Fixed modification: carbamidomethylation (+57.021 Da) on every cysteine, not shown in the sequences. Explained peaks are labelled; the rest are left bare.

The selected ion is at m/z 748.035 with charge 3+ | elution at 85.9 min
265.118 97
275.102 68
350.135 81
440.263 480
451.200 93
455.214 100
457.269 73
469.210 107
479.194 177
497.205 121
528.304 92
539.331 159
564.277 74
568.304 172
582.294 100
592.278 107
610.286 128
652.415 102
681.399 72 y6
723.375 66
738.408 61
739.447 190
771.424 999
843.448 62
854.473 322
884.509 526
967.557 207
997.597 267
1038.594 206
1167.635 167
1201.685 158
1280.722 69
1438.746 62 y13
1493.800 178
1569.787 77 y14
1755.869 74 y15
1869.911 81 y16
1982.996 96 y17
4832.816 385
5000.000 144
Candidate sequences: {"CVLNWMGDWSLQALHQVGK": "90%"}
Modified residues: only the fixed ones
Theoretical neutral mass: 2241.0823 Da
Explained intensity: 7%
Measured neutral mass: 2241.083 Da
Order not fixed by the main ion series: C1-V2, G7-A13, L14-K19

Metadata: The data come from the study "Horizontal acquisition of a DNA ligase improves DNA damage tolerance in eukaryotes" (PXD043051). Species of origin: Adineta vaga. Sample conditions: material: whole animal soluble protein extract. Digest: trypsin. Run on timsTOF Pro.